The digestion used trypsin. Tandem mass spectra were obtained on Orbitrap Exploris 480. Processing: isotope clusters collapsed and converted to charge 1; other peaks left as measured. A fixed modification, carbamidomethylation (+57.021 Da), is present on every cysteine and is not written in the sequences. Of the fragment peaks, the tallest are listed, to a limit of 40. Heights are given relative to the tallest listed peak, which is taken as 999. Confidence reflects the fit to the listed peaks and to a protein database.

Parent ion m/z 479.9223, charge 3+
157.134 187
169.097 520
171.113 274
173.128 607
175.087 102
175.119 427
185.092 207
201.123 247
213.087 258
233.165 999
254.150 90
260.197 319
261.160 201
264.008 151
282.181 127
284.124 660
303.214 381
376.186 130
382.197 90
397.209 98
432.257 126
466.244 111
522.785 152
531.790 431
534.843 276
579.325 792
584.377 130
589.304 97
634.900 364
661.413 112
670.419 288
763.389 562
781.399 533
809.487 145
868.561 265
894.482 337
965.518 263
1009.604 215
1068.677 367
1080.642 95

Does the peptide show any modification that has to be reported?
Yes, record oxidation on W7.

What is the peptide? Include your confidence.
FLDPAIW[Oxidation]FEKR (good)

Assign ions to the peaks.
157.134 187 unknown
169.097 520 internal PA
171.113 274 unknown
173.128 607 unknown
175.087 102 unknown
175.119 427 y1
185.092 207 internal DP-CO
201.123 247 unknown
213.087 258 internal DP
233.165 999 a2
254.150 90 unknown
260.197 319 unknown
261.160 201 b2
264.008 151 unknown
282.181 127 internal PAI
284.124 660 internal DPA
303.214 381 y2
376.186 130 b3
382.197 90 y5-H2O++
397.209 98 internal LDPA
432.257 126 y3
466.244 111 unknown
522.785 152 y8-H2O++
531.790 431 y8++
534.843 276 unknown
579.325 792 y4
584.377 130 unknown
589.304 97 y9++
634.900 364 unknown
661.413 112 unknown
670.419 288 unknown
763.389 562 y5-H2O
781.399 533 y5
809.487 145 unknown
868.561 265 unknown
894.482 337 y6
965.518 263 y7
1009.604 215 unknown
1068.677 367 unknown
1080.642 95 unknown